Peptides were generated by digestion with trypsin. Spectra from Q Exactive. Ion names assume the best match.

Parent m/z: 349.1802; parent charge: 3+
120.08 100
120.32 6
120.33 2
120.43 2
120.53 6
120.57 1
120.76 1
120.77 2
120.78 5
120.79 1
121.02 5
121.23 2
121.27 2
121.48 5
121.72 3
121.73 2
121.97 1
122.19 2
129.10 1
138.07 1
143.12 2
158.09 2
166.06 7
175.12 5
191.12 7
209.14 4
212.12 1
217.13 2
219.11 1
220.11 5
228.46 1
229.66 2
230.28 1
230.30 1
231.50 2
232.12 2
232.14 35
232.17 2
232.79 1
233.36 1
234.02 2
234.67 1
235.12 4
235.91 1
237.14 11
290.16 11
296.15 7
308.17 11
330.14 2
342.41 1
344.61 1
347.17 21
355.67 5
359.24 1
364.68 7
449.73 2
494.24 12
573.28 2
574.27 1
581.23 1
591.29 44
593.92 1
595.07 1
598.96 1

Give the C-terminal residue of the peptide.
It is arginine (R).

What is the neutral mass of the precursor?
The calculation (m/z − 1.00728) × 3 returns 1044.519 Da.

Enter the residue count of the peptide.
The peptide has 9 residues.

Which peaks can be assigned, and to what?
[(175.12, "y1+"), (232.14, "y2+"), (347.17, "y3+"), (494.24, "y4+"), (591.29, "y5+"), (296.15, "y5++"), (364.68, "y6++"), (449.73, "y8++"), (219.11, "b2+"), (158.09, "y1-NH3+"), (330.14, "y3-NH3+"), (574.27, "y5-NH3+"), (191.12, "a2+"), (209.14, "internal-VH-CO"), (235.12, "internal-HP"), (237.14, "internal-VH"), (308.17, "internal-AVH"), (120.08, "imm F")]

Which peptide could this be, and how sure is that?
1. FAVHPFN(deam)GR - 0.99

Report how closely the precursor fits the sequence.
The mass error is +4.4 ppm, as the calculated m/z is 349.1786.

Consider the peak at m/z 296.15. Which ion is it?
The peak at m/z 296.15 belongs to y5++, i.e. the last 5 residues (PFNGR), charge 2+.

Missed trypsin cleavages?
No missed cleavages.

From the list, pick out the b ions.
b2.